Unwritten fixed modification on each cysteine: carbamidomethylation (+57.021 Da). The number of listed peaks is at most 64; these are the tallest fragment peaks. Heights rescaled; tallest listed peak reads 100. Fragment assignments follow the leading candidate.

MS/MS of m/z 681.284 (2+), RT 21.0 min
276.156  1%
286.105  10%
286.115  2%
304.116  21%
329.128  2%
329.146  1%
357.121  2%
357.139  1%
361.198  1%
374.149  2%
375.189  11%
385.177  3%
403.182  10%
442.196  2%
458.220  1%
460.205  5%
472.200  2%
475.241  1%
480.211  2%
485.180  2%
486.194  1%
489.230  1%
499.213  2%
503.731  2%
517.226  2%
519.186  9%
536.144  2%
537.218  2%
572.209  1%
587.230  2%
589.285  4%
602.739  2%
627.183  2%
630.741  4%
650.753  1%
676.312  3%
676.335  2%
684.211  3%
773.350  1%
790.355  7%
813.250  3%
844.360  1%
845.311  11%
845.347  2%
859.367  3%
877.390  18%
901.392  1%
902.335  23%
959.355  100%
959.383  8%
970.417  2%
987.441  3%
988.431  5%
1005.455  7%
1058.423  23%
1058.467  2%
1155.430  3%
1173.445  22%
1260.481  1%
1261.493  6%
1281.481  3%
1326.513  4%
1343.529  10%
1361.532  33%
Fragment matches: 877.390 [y7], 1005.455 [y8], 790.355 [y6], 988.431 [y8-NH3], 589.285 [y4], 987.441 [y8-H2O], 676.312 [y5], 485.180 [b3], 357.121 [b2], 329.128 [a2], 475.241 [y3], 361.198 [y2], 572.209 [b4], 458.220 [y3-NH3]
Peptide call: Y[Phospho]LQSNSNNWR
How sure: good
Modified residues: phosphorylation on Y1 | Theoretical neutral mass: 1360.5561 Da | Intensity explained: 13% | Backbone bonds with an ion: 7 of 9 | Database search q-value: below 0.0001 | Protein match: E3 ubiquitin-protein ligase HUWE1 (HUWE1, Q7Z6Z7) | Protein positions: 1609-1618 | Organism: Homo sapiens | Order taken from the database: Y1-L2, W9-R10

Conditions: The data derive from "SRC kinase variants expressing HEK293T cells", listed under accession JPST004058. The sample analysed here came from Homo sapiens. The sample: strain: HEK293T; material: cell lysate; extract: TiO2 phosphopeptide enrichment. The protein sample was treated with trypsin for digestion.